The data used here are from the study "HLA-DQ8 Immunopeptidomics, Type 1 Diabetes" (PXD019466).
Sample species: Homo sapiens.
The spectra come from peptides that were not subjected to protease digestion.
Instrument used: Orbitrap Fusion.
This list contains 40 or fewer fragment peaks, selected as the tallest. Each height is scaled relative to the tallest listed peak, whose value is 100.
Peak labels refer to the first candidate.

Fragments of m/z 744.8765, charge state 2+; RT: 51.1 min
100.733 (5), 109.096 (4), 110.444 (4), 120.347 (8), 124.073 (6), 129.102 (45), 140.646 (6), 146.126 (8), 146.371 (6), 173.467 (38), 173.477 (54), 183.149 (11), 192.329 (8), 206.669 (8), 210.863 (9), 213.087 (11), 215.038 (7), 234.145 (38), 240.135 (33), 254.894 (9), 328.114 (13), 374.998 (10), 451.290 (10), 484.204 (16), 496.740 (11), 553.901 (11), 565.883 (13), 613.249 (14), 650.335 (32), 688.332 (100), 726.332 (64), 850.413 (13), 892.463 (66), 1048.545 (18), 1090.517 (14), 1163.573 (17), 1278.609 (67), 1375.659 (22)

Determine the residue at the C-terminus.
Serine (S).

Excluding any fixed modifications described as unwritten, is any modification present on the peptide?
No, none.

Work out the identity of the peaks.
mz,ion
183.15,a2
213.09,PD internal
234.15,y2
328.11,PDD internal
484.20,PDDGV internal
613.25,PDDGVE internal
650.34,y6
688.33,y13++
726.33,b7
892.46,y8
1048.55,y10
1163.57,y11
1278.61,y12
1375.66,y13

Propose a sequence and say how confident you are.
LPDDGVELSTVEKS - 99%

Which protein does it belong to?
Serpin B9 (SERPINB9, P50453), residues 232 to 245.

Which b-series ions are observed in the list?
b7.

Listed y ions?
y2, y6, y8, y10, y11, y12 and y13.